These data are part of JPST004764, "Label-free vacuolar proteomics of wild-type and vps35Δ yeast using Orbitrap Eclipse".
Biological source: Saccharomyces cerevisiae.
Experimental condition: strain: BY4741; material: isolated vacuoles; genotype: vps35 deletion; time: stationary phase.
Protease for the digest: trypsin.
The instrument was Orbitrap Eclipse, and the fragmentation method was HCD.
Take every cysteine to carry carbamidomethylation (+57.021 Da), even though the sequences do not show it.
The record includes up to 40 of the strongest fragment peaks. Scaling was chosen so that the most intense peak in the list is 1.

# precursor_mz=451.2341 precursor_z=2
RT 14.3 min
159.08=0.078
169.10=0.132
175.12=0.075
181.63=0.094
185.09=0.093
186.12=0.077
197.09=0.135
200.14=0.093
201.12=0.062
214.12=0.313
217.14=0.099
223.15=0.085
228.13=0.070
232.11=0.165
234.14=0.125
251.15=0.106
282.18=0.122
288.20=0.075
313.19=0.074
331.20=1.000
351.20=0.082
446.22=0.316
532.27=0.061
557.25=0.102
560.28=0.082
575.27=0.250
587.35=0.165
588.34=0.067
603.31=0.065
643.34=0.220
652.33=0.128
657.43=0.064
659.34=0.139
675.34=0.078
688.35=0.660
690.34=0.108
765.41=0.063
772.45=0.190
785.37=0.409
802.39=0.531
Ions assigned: {"185.09": "PS internal", "186.12": "a2+", "197.09": "b2-NH3+", "200.14": "NL-CO internal", "214.12": "b2+", "228.13": "NL internal", "234.14": "y2+", "313.19": "y3-H2O+", "331.20": "y3+", "446.22": "y4+", "557.25": "y5-H2O+", "575.27": "y5+", "688.35": "y6+", "785.37": "y7-NH3+", "802.39": "y7+"}
Best match: VNLEDPSK
Reliability: confident
Modifications: none; Chemical formula: C38H64N10O15; Precursor error: -1.8 ppm; Matched intensity: 62%; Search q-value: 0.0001; From protein: Dolichyl-diphosphooligosaccharide--protein glycosyltransferase subunit 3 (OST3, P48439); Location: 111-118; Order not shown by the fragments: S7-K8